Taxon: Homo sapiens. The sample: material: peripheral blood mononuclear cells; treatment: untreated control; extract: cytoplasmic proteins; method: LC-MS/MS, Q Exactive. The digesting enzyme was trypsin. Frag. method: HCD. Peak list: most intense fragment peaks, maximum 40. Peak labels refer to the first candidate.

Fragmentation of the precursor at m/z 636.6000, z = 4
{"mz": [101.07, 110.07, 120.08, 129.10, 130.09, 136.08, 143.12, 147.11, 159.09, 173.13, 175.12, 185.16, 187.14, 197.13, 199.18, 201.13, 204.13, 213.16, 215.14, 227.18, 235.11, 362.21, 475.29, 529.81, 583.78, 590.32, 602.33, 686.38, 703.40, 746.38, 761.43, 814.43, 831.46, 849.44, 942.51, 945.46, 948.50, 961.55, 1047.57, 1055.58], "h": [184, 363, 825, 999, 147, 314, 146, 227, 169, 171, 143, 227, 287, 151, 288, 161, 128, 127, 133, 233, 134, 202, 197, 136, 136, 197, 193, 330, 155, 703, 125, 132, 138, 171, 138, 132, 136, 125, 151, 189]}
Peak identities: 147.11 y1 +K, 204.13 y2 +G, 362.21 y4 +GT, 475.29 y5 +L, 590.32 y6 +D, 703.40 y7 +I, 831.46 y8 +Q, 215.14 b2 +TI, 746.38 b6, 942.51 b8 +PV, 1055.58 b9 +I, 129.10 y1-18, 130.09 y1-17, 686.38 y7-17, 814.43 y8-17, 948.50 y18-17^2, 197.13 b2-18, 187.14 a2, 173.13 int TV-28, 185.16 int VI-28, 201.13 int TV, 213.16 int VI, 101.07 imm(Q), 136.08 imm(Y)
Top candidate: TIRYPDPVIKVN[Deamidated]DTVQIDLGTGK
Est. probability: 70%
Competing matches: TIRYPDPVIKVNDTVQIDLGTGK selected as M+1, probability 25%
A deamidated peptide is hard to tell from a heavier isotope of the unmodified one.
From protein: Small ribosomal subunit protein eS4, Y isoform 1 (RPS4Y1, P22090)
Species: Homo sapiens
Measured neutral mass: 2542.371 Da